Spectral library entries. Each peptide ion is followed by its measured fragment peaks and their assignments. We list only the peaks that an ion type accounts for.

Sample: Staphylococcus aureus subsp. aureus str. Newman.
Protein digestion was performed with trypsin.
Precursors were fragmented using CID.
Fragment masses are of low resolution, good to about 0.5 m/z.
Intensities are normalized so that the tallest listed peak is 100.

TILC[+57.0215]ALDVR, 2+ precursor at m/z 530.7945
187.19   27 <a2> | 215.10   25 <b2> | 274.25   27 <y2> | 328.26   9 <b3> | 389.22   15 <y3> | 423.74   70 <y7++> |
488.24   6 <b4> | 502.32   20 <y4> | 521.53   41 <prec-H2O++> | 559.39   7 <b5> | 573.36   32 <y5> | 654.29   8 <b6-H2O> |
672.50   8 <b6> | 733.43   50 <y6> | 787.40   18 <b7> | 846.49   100 <y7>
P(correct): 0.99

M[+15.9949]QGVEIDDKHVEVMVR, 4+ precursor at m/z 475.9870
371.66   36 <y9+++> | 405.28   9 <y3> | 409.93   10 <y10+++> | 447.69   65 <y11+++> | 499.57   15 <y8++> | 504.35   22 <y4> |
523.84   14 <y13+++> | 542.90   100 <y14+++> | 556.96   9 <y9++> | 561.28   20 <b5> | 576.35   14 <b10-H2O++ or b15+++> | 585.66   19 <b10++ or y15+++> |
614.54   41 <y10++> | 633.43   13 <y5> | 671.08   22 <y11++>
P(correct): 0.99

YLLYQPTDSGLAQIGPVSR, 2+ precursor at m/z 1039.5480
515.32   24 <y5> | 628.51   12 <y6> | 681.36   14 <b5> | 682.33   6 <b5 13C> | 699.48   8 <y14++> | 754.64   9 <y15-H2O++> |
756.48   10 <y7> | 827.61   15 <y8> | 845.31   9 <y16++> | 901.43   9 <y17++> | 994.61   12 <b8> | 997.64   9 <y10> |
1084.74   12 <y11> | 1251.84   6 <b11> | 1379.91   6 <y14-H2O> | 1380.82   8 <y14-NH3> | 1397.82   100 <y14> | 1398.82   60 <y14 13C> |
1450.71   7 <b13> | 1525.83   10 <y15> | 1526.88   10 <y15 13C> | 1563.88   14 <b14> | 1564.93   11 <b14 13C>
P(correct): 0.99